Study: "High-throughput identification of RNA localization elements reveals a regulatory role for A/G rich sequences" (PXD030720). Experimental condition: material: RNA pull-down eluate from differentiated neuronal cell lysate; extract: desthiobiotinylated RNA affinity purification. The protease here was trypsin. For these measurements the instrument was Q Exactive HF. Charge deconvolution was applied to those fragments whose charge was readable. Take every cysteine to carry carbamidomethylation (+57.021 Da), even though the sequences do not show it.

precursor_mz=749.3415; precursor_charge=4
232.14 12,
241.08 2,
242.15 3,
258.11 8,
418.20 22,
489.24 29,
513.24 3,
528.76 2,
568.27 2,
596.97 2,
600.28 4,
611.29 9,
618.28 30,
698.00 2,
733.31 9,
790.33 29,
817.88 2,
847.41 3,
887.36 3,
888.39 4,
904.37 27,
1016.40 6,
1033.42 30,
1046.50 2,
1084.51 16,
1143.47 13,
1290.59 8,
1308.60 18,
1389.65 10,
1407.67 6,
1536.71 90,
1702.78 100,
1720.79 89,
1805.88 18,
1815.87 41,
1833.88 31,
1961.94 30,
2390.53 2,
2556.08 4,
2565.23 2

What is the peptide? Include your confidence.
FPDREENPVHSVEPSIQENGDEAGEGR
Conf.: high

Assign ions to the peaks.
232.14 y2 +GR | 418.20 y4 +GE | 489.24 y5 +A | 618.28 y6 +E | 733.31 y7 +D | 790.33 y8 +G | 904.37 y9 +N | 1033.42 y10 +E | 888.39 b7 | 1084.51 b9 +PV | 611.29 b10 2+ +H | 1308.60 b11 +S | 1407.67 b12 +V | 1536.71 b13 +E | 1720.79 b15 +PS | 1833.88 b16 +I | 1961.94 b17 +Q | 600.28 y6-H2O | 887.36 y9-NH3 | 1016.40 y10-NH3 | 1143.47 y11-H2O | 1290.59 b11-H2O | 1389.65 b12-H2O | 1702.78 b15-H2O | 1815.87 b16-H2O | 1805.88 a16 | 242.15 internal IQ | 258.11 internal QE

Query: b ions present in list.
b7, b9, b10, b11, b12, b13, b15, b16 and b17.

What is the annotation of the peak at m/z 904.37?
The ion y9 accounts for m/z 904.37: the last 9 residues (NGDEAGEGR), charge 1+.

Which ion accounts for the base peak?
The ion b15-H2O accounts for m/z 1702.78: the first 15 residues (FPDREENPVHSVEPS), charge 1+ after loss of water.